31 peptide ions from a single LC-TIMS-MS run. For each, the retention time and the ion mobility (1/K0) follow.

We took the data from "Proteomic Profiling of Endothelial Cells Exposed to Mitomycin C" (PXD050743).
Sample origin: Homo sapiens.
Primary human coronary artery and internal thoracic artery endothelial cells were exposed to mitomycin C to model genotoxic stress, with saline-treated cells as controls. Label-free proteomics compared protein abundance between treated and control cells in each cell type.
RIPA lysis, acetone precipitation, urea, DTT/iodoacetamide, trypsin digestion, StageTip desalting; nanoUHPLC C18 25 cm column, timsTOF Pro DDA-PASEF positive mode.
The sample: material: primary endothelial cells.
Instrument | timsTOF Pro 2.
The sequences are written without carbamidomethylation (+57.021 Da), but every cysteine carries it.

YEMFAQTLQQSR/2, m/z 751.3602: 30.6 min, 1/K0 1.019
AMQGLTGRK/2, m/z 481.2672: 7.8 min, 1/K0 0.828
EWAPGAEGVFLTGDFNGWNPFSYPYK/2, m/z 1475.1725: 62.2 min, 1/K0 1.392
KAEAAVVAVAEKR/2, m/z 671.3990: 11.4 min, 1/K0 1.015
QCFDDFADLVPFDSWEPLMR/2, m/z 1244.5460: 62.8 min, 1/K0 1.304
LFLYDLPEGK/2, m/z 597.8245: 44.0 min, 1/K0 0.918
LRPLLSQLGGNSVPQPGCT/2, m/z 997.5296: 41.6 min, 1/K0 1.168
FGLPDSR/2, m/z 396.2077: 19.8 min, 1/K0 0.742
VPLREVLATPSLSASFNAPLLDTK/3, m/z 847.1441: 56.0 min, 1/K0 0.966
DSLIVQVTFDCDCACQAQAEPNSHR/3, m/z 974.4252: 40.3 min, 1/K0 0.990
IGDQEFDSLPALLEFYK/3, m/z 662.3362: 61.5 min, 1/K0 0.926
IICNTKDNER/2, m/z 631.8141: 6.1 min, 1/K0 0.938
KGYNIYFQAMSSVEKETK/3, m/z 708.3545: 36.9 min, 1/K0 0.962
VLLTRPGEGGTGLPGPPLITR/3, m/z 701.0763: 44.0 min, 1/K0 0.876
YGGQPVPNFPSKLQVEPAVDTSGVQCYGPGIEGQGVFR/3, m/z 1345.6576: 51.8 min, 1/K0 1.171
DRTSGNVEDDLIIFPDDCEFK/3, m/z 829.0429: 51.9 min, 1/K0 0.934
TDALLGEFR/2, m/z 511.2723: 34.2 min, 1/K0 0.840
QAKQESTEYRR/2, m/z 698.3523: 5.1 min, 1/K0 0.952
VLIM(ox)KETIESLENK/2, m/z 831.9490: 37.6 min, 1/K0 1.076
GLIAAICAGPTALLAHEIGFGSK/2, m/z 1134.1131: 60.5 min, 1/K0 1.325
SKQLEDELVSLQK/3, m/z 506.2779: 27.9 min, 1/K0 0.773
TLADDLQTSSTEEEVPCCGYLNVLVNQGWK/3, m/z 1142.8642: 57.6 min, 1/K0 1.111
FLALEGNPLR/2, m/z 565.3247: 40.5 min, 1/K0 0.854
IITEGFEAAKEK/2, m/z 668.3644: 17.4 min, 1/K0 1.008
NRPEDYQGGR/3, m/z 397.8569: 5.9 min, 1/K0 0.722
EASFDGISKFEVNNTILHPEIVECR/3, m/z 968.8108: 50.1 min, 1/K0 1.084
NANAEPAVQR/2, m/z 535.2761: 7.4 min, 1/K0 0.824
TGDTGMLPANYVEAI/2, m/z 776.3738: 52.6 min, 1/K0 1.016
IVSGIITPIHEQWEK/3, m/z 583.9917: 37.1 min, 1/K0 0.908
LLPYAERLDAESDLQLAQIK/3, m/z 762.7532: 48.7 min, 1/K0 1.016
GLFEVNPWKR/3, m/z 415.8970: 37.8 min, 1/K0 0.736